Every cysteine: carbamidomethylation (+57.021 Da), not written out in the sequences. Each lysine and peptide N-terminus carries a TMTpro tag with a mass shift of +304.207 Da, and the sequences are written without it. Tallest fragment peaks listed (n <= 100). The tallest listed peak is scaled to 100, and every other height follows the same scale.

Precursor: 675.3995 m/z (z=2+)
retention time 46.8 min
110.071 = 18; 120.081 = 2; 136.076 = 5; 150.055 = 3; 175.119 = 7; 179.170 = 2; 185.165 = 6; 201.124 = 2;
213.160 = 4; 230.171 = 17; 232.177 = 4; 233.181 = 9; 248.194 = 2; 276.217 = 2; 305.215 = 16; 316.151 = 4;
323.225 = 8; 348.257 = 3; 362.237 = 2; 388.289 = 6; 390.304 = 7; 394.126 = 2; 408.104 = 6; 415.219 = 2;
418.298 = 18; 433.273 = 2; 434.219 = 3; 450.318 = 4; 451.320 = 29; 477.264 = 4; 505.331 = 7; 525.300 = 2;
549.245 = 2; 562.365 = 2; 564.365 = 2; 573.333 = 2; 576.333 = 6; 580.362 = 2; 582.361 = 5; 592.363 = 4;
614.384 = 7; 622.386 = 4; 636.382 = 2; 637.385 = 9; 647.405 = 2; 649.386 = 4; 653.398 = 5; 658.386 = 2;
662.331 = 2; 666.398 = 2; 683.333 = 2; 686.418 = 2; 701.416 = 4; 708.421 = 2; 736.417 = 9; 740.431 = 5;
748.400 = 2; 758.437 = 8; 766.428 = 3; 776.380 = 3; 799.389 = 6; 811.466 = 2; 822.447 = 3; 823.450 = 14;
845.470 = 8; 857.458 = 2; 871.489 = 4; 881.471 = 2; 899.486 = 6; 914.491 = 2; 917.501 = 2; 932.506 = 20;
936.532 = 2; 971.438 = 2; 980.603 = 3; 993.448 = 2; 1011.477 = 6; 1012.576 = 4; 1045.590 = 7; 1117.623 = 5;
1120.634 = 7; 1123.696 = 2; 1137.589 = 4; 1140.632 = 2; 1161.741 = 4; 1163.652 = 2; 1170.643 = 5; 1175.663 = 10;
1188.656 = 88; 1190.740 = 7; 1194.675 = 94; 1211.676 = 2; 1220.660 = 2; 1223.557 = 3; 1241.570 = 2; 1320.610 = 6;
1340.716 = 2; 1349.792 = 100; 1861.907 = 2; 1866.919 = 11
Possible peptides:
1) LSSGSYK [0.99]
PTMs: only the fixed ones; Molecular formula: C48[13C]14H102N10[15N]4O18; Error: -0.2 ppm; Intensity explained: 35%; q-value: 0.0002; Precursor neutral mass: 1348.784 Da; Order taken from the database: none
Fragment annotation: {"y_1 +K": 451.32, "y_2 +Y": 614.38, "y_3 +S": 701.42, "y_4 +G": 758.44, "y_5 +S": 845.47, "y_6 +S": 932.51, "b_1 +L": 418.30, "b_2 +S": 505.33, "b_3 +S": 592.36, "b_4 +G": 649.39, "b_5 +S": 736.42, "b_6 +Y": 899.49, "y_4-18": 740.43, "y_6-18": 914.49, "b_6-18": 881.47, "a_1": 390.30, "a_3": 564.37, "a_5": 708.42, "a_6": 871.49, "precursor-18(2+)": 666.40, "precursor": 1349.79, "immonium Y": 136.08, "intact tag": 305.22}

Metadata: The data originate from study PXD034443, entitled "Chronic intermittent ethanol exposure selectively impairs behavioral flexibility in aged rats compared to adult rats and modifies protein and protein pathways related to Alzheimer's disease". Sampled organism(s): Rattus norvegicus. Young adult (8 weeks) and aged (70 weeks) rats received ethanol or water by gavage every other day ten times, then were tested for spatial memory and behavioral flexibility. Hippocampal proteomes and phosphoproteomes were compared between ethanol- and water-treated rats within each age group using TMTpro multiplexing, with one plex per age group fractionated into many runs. Recorded for this sample: material: hippocampus; time: young adult (8 weeks old at start); tmt mix: ethanol gavage and water gavage rats; fraction: 12. The peptides result from digestion with trypsin. The data come from Q Exactive HF.